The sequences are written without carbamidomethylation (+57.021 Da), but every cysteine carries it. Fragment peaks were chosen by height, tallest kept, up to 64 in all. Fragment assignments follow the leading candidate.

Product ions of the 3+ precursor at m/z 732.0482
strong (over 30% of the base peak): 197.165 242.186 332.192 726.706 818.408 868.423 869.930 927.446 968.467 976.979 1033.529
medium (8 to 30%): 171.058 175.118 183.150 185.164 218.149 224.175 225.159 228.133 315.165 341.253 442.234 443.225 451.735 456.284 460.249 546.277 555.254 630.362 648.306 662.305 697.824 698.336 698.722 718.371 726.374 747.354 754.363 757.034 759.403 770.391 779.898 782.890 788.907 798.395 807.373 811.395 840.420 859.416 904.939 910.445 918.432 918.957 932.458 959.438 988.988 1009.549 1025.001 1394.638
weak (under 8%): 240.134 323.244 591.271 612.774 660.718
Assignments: y2 +AK (218.149), y3 +N (332.192), y4 +Q (460.249), y6 +AV (630.362), y7 +E (759.403), y9 +HL (1009.549), y15^2+ (869.930), y16^2+ +D (927.446), y17^2+ +V (976.979), y18^2+ +L (1033.529), b2 +KL (242.186), b3 +V (341.253), b4 +D (456.284), b12^2+ (718.371), b13^2+ +E (782.890), b14^2+ +A (818.408), b17^2+ +VQN (988.988), y3-NH3 (315.165), y4-NH3 (443.225), y14-NH3^2+ (779.898), y16-H2O^2+ (918.432), y17-NH3^2+ (968.467), y18-NH3^2+ (1025.001), b2-H2O (224.175), b2-NH3 (225.159), b3-H2O (323.244), precursor-NH3^3+ (726.374), internal VQ (228.133), precursor-NH3^3+ 13C (726.706)
Call: KLVDYDSARHHLEAVQNAK (firm)
PTMs: none
Mass error: -2.9 ppm
Matched intensity: 63%
Backbone bonds with an ion: 11 of 18
From protein: Bridging integrator 2 (BIN2, Q9UBW5)
Residues: 145-163
Observed mass: 2193.123 Da
Residues whose order the peaks leave open: Y5-H10, H11-L12, A18-K19

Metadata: Sample: Homo sapiens. The sample: clinical group: rheumatoid arthritis; material: CD14+ monocytes; method: LC-MS/MS Q Exactive. The peptides result from digestion with trypsin. Fragmentation method: HCD.